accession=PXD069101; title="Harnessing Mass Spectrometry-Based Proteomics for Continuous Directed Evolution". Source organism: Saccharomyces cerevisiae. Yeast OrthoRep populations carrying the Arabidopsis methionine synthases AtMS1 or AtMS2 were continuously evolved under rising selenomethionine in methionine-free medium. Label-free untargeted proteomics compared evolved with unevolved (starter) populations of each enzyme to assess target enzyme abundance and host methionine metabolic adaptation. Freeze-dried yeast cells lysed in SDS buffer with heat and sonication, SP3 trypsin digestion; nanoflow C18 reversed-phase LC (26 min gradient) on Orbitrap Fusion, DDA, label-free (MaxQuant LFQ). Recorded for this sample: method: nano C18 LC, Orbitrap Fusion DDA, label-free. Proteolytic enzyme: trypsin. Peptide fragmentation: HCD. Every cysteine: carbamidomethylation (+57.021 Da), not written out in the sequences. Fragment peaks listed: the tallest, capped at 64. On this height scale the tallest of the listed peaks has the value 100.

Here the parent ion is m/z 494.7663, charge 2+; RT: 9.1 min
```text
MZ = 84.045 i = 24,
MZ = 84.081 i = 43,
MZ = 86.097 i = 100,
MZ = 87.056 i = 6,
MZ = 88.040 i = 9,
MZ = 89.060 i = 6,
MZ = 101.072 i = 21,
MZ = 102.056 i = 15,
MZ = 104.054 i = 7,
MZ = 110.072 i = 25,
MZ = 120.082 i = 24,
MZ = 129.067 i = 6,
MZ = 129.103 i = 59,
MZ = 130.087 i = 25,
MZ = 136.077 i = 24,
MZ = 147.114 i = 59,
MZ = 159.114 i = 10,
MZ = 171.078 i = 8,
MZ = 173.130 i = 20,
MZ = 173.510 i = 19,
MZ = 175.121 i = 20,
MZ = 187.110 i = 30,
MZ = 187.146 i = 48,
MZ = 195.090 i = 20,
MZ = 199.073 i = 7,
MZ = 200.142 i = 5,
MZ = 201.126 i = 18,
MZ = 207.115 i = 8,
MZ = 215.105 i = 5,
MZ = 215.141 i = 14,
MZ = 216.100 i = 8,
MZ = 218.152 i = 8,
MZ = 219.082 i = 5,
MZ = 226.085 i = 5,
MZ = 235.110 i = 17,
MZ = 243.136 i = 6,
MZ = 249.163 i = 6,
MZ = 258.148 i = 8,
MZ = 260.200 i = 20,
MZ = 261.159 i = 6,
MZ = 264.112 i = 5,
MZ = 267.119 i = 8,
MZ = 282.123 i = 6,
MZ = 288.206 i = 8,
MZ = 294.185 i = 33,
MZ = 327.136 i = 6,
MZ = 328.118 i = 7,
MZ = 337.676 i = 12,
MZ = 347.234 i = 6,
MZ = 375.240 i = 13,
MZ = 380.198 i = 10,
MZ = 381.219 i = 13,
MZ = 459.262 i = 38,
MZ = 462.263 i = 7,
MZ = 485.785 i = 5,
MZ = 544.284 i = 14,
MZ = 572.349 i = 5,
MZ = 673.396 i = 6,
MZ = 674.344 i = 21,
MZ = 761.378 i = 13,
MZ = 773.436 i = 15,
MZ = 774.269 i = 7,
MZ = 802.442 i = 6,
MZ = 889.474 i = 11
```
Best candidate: TNGNNISIR
How sure: good
Lower-ranked matches: SQQVGNSIR [speculative]
Modifications: none | Chemical formula: C39H69N15O15 | Explained intensity: 17% | Bond coverage: 4 of 8 | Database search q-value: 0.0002 | Source protein: 2-dehydropantoate 2-reductase (PAN5, P38787) | Protein positions: 49-57 | Organism: Saccharomyces cerevisiae | Neutral mass: 987.518 Da | Residues whose order the peaks leave open: T1-N2, G3-I6
Peak labels under the best match: 86.097: imm(L/I) | 87.056: imm(N) | 175.121: y1 | 199.073: b2-NH3 | 216.100: b2 | 288.206: y2 | 375.240: y3 | 773.436: y7